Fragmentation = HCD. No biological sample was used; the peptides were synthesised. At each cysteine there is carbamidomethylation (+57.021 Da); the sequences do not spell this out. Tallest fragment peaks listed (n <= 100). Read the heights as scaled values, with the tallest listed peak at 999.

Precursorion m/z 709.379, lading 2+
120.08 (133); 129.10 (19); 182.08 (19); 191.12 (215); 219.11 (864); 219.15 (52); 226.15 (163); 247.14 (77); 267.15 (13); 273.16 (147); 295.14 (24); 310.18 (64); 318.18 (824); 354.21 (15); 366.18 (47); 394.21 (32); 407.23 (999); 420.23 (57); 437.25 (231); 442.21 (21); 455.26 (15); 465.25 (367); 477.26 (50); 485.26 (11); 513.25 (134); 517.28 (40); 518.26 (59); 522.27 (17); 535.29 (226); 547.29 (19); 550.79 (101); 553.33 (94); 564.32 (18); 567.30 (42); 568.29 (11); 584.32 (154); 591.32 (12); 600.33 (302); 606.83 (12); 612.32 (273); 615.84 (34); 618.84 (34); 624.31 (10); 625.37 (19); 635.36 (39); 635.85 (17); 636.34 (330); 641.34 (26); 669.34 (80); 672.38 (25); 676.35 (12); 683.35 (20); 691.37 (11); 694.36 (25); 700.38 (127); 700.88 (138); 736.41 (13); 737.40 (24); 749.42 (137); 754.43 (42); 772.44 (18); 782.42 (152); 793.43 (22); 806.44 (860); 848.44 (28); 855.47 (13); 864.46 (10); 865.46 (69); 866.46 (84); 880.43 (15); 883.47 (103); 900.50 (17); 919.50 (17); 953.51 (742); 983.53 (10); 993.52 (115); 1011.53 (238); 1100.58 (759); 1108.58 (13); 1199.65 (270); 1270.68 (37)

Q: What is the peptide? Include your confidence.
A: FAVFFGLTQPKY (prob. 99%)

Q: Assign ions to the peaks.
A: {"182.08": "y1", "310.18": "y2", "407.23": "y3", "535.29": "y4", "636.34": "y5", "749.42": "y6", "806.44": "y7", "953.51": "y8", "477.26": "y8++", "1100.58": "y9", "550.79": "y9++", "1199.65": "y10", "600.33": "y10++", "1270.68": "y11", "635.85": "y11++", "219.11": "b2", "318.18": "b3", "465.25": "b4", "612.32": "b5", "669.34": "b6", "782.42": "b7", "883.47": "b8", "1011.53": "b9", "1108.58": "b10", "618.84": "b11++", "517.28": "y4-H2O", "518.26": "y4-NH3", "591.32": "y10-H2O++", "865.46": "b8-H2O", "993.52": "b9-H2O", "191.12": "a2", "437.25": "a4", "584.32": "a5", "641.34": "a6", "754.43": "a7", "700.38": "p-H2O++", "226.15": "int. PK", "247.14": "int. VF", "267.15": "int. FF-CO", "295.14": "int. FF", "354.21": "int. QPK", "394.21": "int. VFF", "455.26": "int. TQPK", "120.08": "immonium F", "700.88": "p-H2O++ iso1"}

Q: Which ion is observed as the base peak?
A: It is y3 at m/z 407.23: the last 3 residues (PKY), charge 1+.

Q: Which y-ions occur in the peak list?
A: y1, y2, y3, y4, y5, y6, y7, y8, y9, y10 and y11.

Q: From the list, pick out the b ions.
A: b2, b3, b4, b5, b6, b7, b8, b9, b10 and b11.

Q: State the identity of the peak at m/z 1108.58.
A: At m/z 1108.58 the ion is b10, which denotes the first 10 residues (FAVFFGLTQP), charge 1+.